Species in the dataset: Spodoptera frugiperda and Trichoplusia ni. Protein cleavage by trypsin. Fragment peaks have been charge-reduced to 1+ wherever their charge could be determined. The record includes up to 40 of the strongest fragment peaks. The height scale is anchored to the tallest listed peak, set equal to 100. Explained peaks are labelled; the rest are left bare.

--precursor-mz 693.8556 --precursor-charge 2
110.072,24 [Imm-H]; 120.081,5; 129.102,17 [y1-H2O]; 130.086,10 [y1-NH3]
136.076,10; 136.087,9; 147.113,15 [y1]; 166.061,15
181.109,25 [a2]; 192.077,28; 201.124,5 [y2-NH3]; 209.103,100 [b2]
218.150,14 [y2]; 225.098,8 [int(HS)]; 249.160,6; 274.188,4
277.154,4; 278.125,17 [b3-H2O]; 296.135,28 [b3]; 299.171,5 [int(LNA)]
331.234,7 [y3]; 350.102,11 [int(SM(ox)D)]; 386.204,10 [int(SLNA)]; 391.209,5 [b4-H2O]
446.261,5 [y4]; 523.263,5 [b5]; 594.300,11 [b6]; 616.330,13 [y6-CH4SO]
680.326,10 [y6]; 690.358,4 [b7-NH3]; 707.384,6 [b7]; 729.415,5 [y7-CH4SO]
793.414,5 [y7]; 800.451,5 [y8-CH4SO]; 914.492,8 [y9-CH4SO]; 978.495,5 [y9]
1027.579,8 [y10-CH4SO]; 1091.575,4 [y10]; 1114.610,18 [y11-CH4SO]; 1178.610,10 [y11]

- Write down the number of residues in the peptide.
  Peptide length = 13 residues.

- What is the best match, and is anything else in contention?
  AHSLNAISM(ox)DIAK [99%]

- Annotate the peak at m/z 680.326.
  The signal at m/z 680.326 corresponds to y6, namely the last 6 residues (SMDIAK), charge 1+.

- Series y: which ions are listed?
  y1, y2, y3, y4, y6, y7, y9, y10 and y11.